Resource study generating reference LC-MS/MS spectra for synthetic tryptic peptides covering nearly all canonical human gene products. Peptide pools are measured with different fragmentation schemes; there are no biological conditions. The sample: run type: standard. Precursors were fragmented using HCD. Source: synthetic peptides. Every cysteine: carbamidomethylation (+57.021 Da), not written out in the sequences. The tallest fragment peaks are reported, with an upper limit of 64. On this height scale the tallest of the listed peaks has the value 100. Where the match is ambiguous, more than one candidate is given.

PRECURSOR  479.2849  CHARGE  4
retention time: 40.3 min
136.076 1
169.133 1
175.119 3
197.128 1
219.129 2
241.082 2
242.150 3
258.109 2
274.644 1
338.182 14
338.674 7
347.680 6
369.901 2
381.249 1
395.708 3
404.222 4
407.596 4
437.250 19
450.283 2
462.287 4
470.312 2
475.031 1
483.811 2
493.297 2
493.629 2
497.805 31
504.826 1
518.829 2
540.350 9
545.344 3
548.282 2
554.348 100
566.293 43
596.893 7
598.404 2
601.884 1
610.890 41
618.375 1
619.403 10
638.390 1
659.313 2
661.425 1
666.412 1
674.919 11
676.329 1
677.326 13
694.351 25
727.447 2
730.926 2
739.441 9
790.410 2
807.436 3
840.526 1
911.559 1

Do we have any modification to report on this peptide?
No.

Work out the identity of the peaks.
554.348 b10(2+)
566.293 y4
610.890 b11(2+)
497.805 b9(2+)
694.351 y5
437.250 y3
338.182 y2
677.326 y5-NH3
674.919 b12(2+)
739.441 b13(2+)
338.674 y5-H2O(2+)
347.680 y5(2+)
404.222 y6(2+)
407.596 b11(3+)
462.287 b8(2+)
175.119 y1
395.708 y6-NH3(2+)
242.150 LQ internal
545.344 b10-H2O(2+)
807.436 y6
470.312 b4
450.283 b12(3+)
219.129 y3(2+)
493.629 b13(3+) M+1
493.297 b13(3+)
727.447 b6
369.901 b10(3+)
790.410 y6-NH3
548.282 y4-H2O
730.926 b13-NH3(2+)
598.404 b5
258.109 QE internal
381.249 PVAL internal
197.128 PV internal
475.031 precursor-NH3(4+)
601.884 b11-H2O(2+)
136.076 Y immonium
274.644 y4-H2O(2+)
666.412 b12-NH3(2+)
169.133 PV-CO internal

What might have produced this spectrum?
IRSIKEPVALLQEVYR, 99%